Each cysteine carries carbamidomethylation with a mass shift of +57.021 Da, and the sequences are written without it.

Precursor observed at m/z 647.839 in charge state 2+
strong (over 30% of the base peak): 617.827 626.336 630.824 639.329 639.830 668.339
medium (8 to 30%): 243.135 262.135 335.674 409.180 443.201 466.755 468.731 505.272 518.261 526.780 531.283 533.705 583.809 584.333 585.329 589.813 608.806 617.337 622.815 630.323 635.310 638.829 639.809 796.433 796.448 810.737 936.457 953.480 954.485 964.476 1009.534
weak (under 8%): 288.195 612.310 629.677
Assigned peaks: no ion series assigned
Suggested sequence: no reliable match
Neutral mass: 1293.663 Da

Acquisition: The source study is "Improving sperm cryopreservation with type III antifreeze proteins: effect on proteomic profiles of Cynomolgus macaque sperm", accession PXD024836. Sample conditions: organism: Macaca fascicularis; material: sperm. Peptides were generated by digestion with trypsin. Acquisition was done on timsTOF Pro.